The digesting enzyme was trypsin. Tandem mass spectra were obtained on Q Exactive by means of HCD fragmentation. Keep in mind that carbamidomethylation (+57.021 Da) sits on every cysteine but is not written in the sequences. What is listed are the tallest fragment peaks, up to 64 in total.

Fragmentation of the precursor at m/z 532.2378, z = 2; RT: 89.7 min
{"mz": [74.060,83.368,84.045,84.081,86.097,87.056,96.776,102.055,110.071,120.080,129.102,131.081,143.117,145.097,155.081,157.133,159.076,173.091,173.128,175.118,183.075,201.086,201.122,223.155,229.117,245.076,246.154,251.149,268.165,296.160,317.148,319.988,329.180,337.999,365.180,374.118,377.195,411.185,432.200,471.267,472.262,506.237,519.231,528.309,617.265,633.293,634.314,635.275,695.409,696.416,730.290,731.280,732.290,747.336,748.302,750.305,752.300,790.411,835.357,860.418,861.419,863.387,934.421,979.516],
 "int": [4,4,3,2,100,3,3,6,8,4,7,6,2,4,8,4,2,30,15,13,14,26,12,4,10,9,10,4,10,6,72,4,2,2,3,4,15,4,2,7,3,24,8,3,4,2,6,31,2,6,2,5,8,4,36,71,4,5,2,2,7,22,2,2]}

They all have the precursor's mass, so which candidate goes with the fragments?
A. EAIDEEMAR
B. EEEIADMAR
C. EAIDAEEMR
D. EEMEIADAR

EAIDEEMAR, choice A. For the b and y ions, the match counts are 10 for A, 4 for B, 7 for C and 3 for D.

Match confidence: very high, 99%
Matched peaks:
mz,ion
84.05,immonium E-H2O
86.10,immonium L/I
102.06,a1
173.09,a2
175.12,y1
183.08,b2-H2O
201.09,b2
201.12,internal-ID-CO
229.12,internal-ID
245.08,internal-DE
246.15,y2
296.16,b3-H2O
374.12,internal-DEE
377.20,y3
411.19,b4-H2O
432.20,y7++
506.24,y4
617.27,y5-H2O
635.28,y5
732.29,y6-H2O
750.31,y6
863.39,y7
934.42,y8